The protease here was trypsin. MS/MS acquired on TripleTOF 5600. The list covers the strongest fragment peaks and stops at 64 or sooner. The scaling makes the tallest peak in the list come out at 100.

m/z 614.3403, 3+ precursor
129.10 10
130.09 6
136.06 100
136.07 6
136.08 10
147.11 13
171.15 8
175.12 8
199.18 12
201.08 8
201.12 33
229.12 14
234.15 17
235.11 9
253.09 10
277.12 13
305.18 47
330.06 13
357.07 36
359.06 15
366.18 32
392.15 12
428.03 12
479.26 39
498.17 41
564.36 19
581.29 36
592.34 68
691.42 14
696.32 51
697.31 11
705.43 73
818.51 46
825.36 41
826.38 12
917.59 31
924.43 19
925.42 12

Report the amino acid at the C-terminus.
Lysine, symbol K.

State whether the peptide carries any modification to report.
No modifications to list.

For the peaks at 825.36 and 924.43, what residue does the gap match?
Here the gap is 99.07, a match for valine (V) with its residue mass of 99.07.

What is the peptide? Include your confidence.
LIDHILLVVEDFEASK [near certain, 99%]

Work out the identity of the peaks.
b_6: 705.43
b_5: 592.34
y_6: 696.32
y_3: 305.18
b_7: 818.51
y_7: 825.36
b_4: 479.26
y_5: 581.29
int ID-CO: 201.12
int IDH: 366.18
b_8: 917.59
y_8: 924.43
y_2: 234.15
int ID: 229.12
int FE: 277.12
y_1: 147.11
a_2: 199.18
y_1-H2O: 129.10
int DH: 253.09
y_1-NH3: 130.09

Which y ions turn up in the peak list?
y1, y2, y3, y5, y6, y7 and y8.

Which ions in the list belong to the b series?
b4, b5, b6, b7 and b8.

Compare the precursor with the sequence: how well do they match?
From the calculated m/z, 614.3400, an error of +0.5 ppm follows.